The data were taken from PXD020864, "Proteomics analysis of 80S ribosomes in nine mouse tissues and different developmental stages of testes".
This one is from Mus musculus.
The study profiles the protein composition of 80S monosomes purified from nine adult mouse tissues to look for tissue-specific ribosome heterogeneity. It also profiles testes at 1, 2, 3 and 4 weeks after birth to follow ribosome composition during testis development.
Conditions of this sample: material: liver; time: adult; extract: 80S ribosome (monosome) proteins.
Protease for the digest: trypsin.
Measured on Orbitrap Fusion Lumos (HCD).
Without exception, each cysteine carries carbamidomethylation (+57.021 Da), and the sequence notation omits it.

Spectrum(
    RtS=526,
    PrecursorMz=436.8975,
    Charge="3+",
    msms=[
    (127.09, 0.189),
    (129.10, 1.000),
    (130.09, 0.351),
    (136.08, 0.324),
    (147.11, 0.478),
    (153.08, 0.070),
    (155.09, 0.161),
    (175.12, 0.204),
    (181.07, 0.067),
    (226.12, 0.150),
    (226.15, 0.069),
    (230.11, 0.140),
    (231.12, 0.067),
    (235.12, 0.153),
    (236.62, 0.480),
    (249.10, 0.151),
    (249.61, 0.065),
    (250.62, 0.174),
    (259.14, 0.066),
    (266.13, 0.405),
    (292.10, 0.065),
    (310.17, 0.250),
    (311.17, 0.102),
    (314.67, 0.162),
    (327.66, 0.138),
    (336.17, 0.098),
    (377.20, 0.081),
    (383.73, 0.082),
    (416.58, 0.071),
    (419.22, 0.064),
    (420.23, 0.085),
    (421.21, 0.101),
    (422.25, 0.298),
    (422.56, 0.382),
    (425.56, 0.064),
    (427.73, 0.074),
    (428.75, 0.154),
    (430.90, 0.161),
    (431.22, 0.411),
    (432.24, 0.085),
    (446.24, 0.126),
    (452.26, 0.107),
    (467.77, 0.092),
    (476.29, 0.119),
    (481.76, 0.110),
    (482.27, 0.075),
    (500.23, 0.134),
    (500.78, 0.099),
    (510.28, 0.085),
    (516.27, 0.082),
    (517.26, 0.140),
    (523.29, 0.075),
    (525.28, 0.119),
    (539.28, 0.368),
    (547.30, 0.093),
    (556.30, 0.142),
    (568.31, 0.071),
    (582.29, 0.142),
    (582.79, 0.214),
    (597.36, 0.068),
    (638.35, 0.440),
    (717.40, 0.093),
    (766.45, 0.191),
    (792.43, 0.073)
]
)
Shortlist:
* HQPHK[Carbamyl]VTQYK (confidence 0.70)
* [Carbamyl]-HQPHKVTQYK (confidence 0.10)
* something else (confidence 0.20)
Precursor neutral mass: 1307.671 Da
Ions assigned for the first candidate: 129.10 is y1-H2O+ | 147.11 is y1+ | 638.35 is y5+ | 431.22 is p-NH3+++ | 266.13 is b2+ | 539.28 is y4+ | 130.09 is y1-NH3+ | 136.08 is immonium Y | 310.17 is y2+ | 250.62 is b4++ | 249.10 is b2-NH3+ | 327.66 is b5-NH3++ | 500.23 is b4+ | 421.21 is y3-NH3+ | 336.17 is b5++ | 377.20 is b6-NH3++ | 792.43 is y6-NH3+